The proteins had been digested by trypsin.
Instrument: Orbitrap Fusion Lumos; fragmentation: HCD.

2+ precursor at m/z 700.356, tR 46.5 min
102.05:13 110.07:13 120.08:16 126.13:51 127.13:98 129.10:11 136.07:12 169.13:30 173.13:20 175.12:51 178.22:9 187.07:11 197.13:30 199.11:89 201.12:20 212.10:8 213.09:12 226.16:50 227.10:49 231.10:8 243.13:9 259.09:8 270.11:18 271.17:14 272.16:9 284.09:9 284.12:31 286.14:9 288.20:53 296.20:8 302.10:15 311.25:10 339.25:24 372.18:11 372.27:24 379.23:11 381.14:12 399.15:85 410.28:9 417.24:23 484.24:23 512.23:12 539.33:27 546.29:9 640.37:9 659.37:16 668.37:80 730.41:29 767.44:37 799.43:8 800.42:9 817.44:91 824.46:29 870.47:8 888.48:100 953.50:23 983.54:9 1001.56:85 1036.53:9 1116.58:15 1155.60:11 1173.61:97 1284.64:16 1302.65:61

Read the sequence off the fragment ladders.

The precursor has m/z 700.356 and charge 2+, which gives a neutral mass of 1398.697 Da.

y-ion ladder, read starting at the C-terminus, from H2O plus a proton (19.018):
y1 175.12: +156.10 = R
y2 288.20: +113.08 = L/I
y3 417.24: +129.04 = E
y4 546.29: +129.05 = E
y5 659.37: +113.08 = L/I
y6 730.41: +71.04 = A
y7 817.44: +87.03 = S
y8 888.48: +71.04 = A
y9 1001.56: +113.08 = L/I
y10 1116.58: +115.02 = D
y11 1173.61: +57.03 = G
y12 1302.65: +129.04 = E
Last y -> MH+ (whole peptide): 97.05 = P

Start at 1.007 (a proton) and follow the b series from the N-terminus:
b2 227.10: +226.09 = possibly E + P (order not shown)
b3 284.12: +57.02 = G
b4 399.15: +115.03 = D
b5 512.23: +113.08 = L/I

The spectrum is assigned to PEGDLASALEELR, calculated mass 1398.699 Da. Telling L from I takes more than these masses.

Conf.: very high, 99%
Peak assignments:
mz,ion
102.05,Imm-E
175.12,y1
187.07,EG internal
199.11,a2
227.10,b2
231.10,EE-CO internal
243.13,LE internal
259.09,EE internal
271.17,y2-NH3
272.16,LAS internal
284.09,EGD-H2O internal
284.12,b3
286.14,GDL internal
288.20,y2
302.10,EGD internal
372.18,LEE internal
381.14,b4-H2O
399.15,b4
417.24,y3
484.24,a5
512.23,b5
546.29,y4
659.37,y5
730.41,y6
799.43,y7-H2O
800.42,y7-NH3
817.44,y7
870.47,y8-H2O
888.48,y8
983.54,y9-H2O
1001.56,y9
1116.58,y10
1155.60,y11-H2O
1173.61,y11
1284.64,y12-H2O
1302.65,y12